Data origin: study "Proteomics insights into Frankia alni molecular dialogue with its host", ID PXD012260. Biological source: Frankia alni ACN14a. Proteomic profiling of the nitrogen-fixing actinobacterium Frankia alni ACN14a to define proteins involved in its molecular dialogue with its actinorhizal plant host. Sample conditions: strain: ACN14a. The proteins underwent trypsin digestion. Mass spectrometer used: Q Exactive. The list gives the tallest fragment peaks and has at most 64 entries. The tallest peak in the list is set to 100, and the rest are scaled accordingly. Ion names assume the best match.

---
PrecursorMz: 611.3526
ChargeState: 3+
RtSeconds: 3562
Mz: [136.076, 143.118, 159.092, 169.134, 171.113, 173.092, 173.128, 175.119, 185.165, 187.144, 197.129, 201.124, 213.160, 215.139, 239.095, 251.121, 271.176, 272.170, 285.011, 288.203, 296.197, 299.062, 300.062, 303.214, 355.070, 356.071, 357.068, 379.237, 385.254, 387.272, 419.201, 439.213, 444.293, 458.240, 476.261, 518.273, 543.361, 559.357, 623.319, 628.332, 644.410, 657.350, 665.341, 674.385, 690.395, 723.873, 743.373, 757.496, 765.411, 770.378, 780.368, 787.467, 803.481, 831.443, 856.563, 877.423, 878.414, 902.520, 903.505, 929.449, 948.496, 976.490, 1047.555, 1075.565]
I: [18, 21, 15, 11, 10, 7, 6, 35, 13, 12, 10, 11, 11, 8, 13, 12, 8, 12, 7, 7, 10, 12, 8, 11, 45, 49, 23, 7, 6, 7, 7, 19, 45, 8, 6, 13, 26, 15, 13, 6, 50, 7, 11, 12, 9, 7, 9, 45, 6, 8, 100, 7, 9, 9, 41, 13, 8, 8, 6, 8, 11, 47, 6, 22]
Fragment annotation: b6 = 780.368, y6 = 644.410, b8 = 976.490, y7 = 757.496, y4 = 444.293, y8 = 856.563, y1 = 175.119, y5 = 543.361, b9 = 1075.565, b7^2 = 439.213, int. VL-CO = 185.165, b4 = 518.273, b7 = 877.423, int. LT-CO = 187.144, int. VL = 213.160, a8 = 948.496, int. TV = 201.124, b5 = 665.341, int. PV-CO = 169.134, int. PVV = 296.197, int. PV = 197.129, y2-NH3 = 271.176, int. LT = 215.139, y2 = 288.203, y3 = 387.272, b3 = 419.201, int. TV-CO = 173.128
Potential peptides:
#1 RFDVFDPVVLTVGVLR, very strong, 99%
Calculated monoisotopic mass: 1831.0356 Da; Explained intensity: 58%; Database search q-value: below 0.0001; Species: Frankia alni; Residues whose order the peaks leave open: R1-D3